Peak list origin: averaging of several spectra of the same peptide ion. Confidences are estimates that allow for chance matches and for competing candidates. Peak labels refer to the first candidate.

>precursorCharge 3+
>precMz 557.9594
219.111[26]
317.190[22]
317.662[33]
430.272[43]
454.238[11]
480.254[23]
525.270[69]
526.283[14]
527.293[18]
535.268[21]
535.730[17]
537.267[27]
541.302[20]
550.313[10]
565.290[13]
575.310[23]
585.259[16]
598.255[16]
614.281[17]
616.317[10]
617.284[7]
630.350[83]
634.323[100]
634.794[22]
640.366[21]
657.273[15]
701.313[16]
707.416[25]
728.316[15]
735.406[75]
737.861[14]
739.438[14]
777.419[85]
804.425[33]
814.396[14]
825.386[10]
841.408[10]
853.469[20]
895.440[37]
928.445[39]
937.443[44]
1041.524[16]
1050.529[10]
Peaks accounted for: y3 +AAR (317.190), y4 +I (430.272), y6 +AE (630.350), y7 +F (777.419), y8 +C[Carbamidomethyl] (937.443), y9 +L (1050.529), b4 (454.238), b5 +A (525.270), b7 +PL (735.406), b8 +C[Carbamidomethyl] (895.440), y5-H2O (541.302), y10-H2O^2 (565.290), b4-NH3^2 (219.111), a7 (707.416)
Interpretation: RPEAAPLC[Carbamidomethyl]FAEIAAR [99%]
Elemental formula: C73H118N22O21S
Theoretical neutral mass: 1670.8563 Da
Cleavages seen: 8 of 14
Order not shown by the fragments: R1-A4, A10-E11, A13-R15

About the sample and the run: Material from Zea mays was analysed. Fragmentation technique: CID.